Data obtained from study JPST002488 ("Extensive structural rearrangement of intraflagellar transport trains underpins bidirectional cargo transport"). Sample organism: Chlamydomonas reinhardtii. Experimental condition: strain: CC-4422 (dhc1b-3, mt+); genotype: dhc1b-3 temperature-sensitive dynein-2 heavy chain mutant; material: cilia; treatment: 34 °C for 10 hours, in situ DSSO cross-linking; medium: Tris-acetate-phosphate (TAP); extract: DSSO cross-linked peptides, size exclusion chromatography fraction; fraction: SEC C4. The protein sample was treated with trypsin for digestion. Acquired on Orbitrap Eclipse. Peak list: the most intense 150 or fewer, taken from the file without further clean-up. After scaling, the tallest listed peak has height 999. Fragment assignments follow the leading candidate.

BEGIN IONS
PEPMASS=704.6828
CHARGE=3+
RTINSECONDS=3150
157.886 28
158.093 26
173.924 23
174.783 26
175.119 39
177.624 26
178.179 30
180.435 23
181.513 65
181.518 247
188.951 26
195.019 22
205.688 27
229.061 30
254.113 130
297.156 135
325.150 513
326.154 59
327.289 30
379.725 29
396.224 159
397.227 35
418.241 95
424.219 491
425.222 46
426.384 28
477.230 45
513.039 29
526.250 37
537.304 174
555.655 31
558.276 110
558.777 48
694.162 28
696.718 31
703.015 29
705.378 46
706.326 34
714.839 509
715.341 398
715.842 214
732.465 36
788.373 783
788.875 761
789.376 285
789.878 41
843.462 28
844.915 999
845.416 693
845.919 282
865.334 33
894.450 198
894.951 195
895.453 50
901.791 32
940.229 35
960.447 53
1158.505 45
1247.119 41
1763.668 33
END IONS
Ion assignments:
  175.12 y1 +R
  418.24 y4 +AAT
  558.28 y10++
  714.84 y13++ +PTD
  788.37 y14++ +F
  844.92 y15++ +I
  894.45 y16++ +V
  254.11 b3 +(-17.03)-QAA
  325.15 b4 +A
  424.22 b5 +V
  537.30 b6 +I
  158.09 y1-NH3
  706.33 y13-NH3++
  297.16 a4
  396.22 a5
  326.15 b4 isotope
  397.23 a5 isotope
  425.22 b5 isotope
  558.78 y10++ isotope
  715.34 y13++ isotope
  715.84 y13++ 2nd isotope
  788.88 y14++ isotope
  789.38 y14++ 2nd isotope
  789.88 y14++ 3rd isotope
  845.42 y15++ isotope
  845.92 y15++ 2nd isotope
  894.95 y16++ isotope
  895.45 y16++ 2nd isotope
Peptide: (-17.03)-QAAAVIFPTDRPAEEDAATR 90%
Modifications: cyclisation to pyroglutamate on the N-terminus | Calculated mass: 2111.0283 Da | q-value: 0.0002 | From protein: EFHB C-terminal EF-hand domain-containing protein (CHLRE_18g749947v5, A0A2K3CNK8) | Protein positions: 144-163 | Species: Chlamydomonas reinhardtii | Neutral mass: 2111.027 Da | Residues the ladder does not order: Q1-A3, P8-D10, R11-D16, A17-T19